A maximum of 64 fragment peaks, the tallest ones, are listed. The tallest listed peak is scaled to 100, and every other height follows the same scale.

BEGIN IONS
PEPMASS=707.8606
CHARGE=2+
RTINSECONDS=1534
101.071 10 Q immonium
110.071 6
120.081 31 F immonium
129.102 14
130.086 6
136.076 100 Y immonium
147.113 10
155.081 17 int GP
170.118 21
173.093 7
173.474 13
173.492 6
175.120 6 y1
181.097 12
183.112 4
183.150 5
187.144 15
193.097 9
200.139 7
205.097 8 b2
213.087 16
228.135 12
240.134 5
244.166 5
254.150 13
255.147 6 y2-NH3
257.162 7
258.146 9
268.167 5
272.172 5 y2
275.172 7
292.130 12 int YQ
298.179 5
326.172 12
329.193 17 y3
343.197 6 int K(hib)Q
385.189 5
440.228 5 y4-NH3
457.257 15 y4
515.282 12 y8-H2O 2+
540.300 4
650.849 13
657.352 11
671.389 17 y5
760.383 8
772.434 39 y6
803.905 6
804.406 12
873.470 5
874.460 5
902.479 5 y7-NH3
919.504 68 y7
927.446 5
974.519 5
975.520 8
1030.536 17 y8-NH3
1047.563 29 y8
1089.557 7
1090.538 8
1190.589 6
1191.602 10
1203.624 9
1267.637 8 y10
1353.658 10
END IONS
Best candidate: FGYQFTK(hib)QGPR
Chance of being right: 90%
Calculated monoisotopic mass: 1413.7041 Da
Bond coverage: 10 of 10
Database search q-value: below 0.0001
Protein's organism: Mus musculus
Measured neutral mass: 1413.707 Da
Residues the ladder does not order: none

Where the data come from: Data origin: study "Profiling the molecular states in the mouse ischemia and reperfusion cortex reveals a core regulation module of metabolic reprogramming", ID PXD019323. Sample from Mus musculus. Digestion enzyme: trypsin. The spectra come from Q Exactive Plus, and fragmentation was by HCD.